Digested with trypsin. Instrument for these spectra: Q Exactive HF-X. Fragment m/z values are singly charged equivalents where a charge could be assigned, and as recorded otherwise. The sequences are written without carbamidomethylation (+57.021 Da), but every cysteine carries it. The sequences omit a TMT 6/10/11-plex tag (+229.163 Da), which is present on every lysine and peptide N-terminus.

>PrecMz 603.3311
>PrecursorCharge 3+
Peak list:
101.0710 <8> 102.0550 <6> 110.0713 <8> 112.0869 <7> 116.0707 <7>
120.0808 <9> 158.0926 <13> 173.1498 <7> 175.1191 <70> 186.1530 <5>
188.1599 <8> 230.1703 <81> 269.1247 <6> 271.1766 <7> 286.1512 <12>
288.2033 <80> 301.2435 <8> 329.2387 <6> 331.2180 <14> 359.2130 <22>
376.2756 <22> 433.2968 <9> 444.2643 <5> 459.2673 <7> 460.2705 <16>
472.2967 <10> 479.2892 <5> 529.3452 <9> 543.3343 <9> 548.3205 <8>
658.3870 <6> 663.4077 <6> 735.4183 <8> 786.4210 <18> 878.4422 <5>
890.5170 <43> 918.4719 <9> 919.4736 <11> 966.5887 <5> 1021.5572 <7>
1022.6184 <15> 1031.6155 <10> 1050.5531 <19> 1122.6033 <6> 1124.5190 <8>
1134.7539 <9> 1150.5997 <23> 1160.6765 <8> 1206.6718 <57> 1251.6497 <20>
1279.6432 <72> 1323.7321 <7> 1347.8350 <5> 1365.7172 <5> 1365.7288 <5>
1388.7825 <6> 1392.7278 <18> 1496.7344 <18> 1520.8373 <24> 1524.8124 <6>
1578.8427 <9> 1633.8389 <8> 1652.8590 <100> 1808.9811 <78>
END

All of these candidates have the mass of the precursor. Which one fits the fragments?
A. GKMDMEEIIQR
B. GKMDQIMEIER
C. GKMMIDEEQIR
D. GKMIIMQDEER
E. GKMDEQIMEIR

A
Tally of matched b and y ions: 9 for A, 4 for B, 4 for C, 2 for D and 5 for E.

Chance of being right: 99%
Explained peaks:
101.07: Imm-Q
102.06: Imm-E
112.09: Imm-R-NH3
158.09: y1-NH3
175.12: y1
230.17: whole tag
286.15: y2-NH3
529.35: y4
658.39: y5
890.52: b4
918.47: y7
919.47: y7 isotope
1021.56: b5
1122.60: a6
1150.60: b6
1251.65: a7
1279.64: b7
1392.73: b8